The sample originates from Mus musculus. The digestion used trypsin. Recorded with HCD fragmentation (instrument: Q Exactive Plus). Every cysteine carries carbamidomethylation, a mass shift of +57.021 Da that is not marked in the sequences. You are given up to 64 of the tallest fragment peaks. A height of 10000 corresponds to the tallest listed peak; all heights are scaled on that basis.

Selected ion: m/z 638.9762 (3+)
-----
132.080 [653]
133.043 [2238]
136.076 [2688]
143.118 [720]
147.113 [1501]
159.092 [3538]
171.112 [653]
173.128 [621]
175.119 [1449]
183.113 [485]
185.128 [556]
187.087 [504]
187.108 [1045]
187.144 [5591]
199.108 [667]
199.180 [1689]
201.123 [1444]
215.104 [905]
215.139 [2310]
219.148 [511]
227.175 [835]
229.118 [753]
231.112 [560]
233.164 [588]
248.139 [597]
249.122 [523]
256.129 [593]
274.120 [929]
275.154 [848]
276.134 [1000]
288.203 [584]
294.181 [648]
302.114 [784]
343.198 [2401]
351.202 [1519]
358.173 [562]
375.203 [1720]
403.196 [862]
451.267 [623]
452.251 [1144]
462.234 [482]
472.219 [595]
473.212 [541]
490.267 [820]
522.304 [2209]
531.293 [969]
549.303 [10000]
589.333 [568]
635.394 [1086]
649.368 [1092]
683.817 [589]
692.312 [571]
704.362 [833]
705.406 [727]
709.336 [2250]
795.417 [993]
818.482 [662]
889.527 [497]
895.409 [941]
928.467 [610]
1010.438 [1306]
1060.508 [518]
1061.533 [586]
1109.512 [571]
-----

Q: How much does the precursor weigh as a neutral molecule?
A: Result 1913.907 Da; calc: (m/z − 1.00728) × 3.

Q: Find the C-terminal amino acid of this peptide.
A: Lysine, K.

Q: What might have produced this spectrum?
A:
1. SRTSVQFVDWCPTGFK (prob. 0.99)

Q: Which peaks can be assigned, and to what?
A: [(133.043, "C(cam) immonium"), (147.113, "y1"), (159.092, "W immonium"), (256.129, "int. PTG"), (275.154, "y5^2"), (294.181, "y2"), (351.202, "y3"), (375.203, "int. VQF"), (403.196, "int. PTGF"), (452.251, "y4"), (462.234, "int. SVQF"), (531.293, "b5"), (549.303, "y5"), (683.817, "b11^2"), (692.312, "y6-NH3"), (709.336, "y6"), (895.409, "y7"), (1010.438, "y8"), (1109.512, "y9")]